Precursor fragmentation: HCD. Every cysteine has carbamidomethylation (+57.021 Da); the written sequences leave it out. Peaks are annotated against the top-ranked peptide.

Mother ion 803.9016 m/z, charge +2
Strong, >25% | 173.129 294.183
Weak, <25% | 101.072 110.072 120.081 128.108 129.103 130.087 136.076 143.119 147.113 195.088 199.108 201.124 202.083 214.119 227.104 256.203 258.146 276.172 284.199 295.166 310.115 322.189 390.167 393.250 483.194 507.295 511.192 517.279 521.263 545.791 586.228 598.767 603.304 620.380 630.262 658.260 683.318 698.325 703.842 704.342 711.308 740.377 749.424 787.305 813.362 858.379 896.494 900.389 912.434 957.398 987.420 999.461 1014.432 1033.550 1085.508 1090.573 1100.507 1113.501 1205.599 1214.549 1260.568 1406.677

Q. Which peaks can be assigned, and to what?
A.
147.113  y1 +K
294.183  y2 +F
393.250  y3 +V
507.295  y4 +N
620.380  y5 +L
749.424  y6 +E
896.494  y7 +F
1033.550  y8 +H
517.279  y8²⁺
1090.573  y9 +G
545.791  y9²⁺
1205.599  y10 +N(deam)
603.304  y10²⁺
1406.677  y13 +GGS
703.842  y13²⁺
201.124  b2 +TV
258.146  b3 +G
711.308  b8
858.379  b9 +F
987.420  b10 +E
1100.507  b11 +L
1214.549  b12 +N
129.103  y1-H2O
130.087  y1-NH3
276.172  y2-H2O
598.767  b12-H2O²⁺
173.129  a2
683.318  a8
195.088  internal GH
202.083  internal GGS
214.119  internal NV
310.115  internal N(deam)GH
110.072  H immonium
120.081  F immonium
704.342  y13²⁺ 13C

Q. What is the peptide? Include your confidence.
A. TVGGSN(deam)GHFELNVFK, firm

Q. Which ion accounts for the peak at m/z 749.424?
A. m/z 749.424 is assigned as y6, that is, the last 6 residues (ELNVFK), charge 1+.

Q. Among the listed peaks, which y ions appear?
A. y1, y2, y3, y4, y5, y6, y7, y8, y9, y10 and y13.

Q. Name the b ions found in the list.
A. b2, b3, b8, b9, b10, b11 and b12.

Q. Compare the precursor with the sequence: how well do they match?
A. The calculated value is m/z 803.8966, and the resulting error is +6.2 ppm.